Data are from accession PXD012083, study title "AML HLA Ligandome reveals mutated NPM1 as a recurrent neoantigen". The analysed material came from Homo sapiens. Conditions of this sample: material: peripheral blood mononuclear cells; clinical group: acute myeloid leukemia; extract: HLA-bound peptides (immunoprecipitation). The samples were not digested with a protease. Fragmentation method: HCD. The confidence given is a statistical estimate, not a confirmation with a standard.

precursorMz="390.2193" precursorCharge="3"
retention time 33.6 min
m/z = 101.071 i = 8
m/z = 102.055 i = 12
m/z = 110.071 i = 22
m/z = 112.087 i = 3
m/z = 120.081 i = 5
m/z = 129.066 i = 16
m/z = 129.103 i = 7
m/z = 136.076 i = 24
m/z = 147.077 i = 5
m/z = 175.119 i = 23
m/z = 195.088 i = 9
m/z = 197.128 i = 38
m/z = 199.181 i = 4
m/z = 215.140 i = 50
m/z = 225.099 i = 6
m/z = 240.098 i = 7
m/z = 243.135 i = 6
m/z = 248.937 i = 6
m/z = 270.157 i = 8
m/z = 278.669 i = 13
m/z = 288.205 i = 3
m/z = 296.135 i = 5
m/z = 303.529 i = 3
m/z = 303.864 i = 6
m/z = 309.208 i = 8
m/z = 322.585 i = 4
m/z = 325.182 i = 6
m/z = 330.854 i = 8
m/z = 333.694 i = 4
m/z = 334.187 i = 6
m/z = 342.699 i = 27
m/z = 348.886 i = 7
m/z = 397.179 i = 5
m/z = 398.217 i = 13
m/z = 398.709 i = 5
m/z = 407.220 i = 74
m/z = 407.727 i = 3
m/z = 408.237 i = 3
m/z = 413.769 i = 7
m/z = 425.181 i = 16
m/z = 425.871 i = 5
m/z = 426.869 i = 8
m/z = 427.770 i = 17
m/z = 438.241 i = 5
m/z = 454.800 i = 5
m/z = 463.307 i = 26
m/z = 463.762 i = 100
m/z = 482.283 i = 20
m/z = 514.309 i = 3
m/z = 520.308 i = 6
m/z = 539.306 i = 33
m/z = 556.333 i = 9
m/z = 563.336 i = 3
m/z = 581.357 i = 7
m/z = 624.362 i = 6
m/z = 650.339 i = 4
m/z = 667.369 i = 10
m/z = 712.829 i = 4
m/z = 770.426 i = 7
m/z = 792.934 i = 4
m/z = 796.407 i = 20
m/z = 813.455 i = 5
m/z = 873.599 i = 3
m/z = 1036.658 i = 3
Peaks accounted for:
* 463.762 = y7 2+
* 407.220 = y6 2+
* 215.140 = a2
* 539.306 = y4-NH3
* 342.699 = y5 2+
* 175.119 = y1
* 796.407 = y6-NH3
* 398.217 = y6-H2O 2+
* 278.669 = y4 2+
* 102.055 = a1
* 667.369 = y5-NH3
* 556.333 = y4
* 101.071 = Imm-Q
* 270.157 = y4-NH3 2+
* 334.187 = y5-NH3 2+
* 243.135 = b2
* 520.308 = y8 2+
* 398.709 = y6-NH3 2+
* 112.087 = Imm-R-NH3
Call: EIIEQPRQR (prob. 0.99)
Theoretical neutral mass: 1167.6360 Da | Intensity explained: 53% | Cleavages seen: 6 of 8 | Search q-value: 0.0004 | Protein's organism: Homo sapiens | Residues whose order the peaks leave open: P6-Q8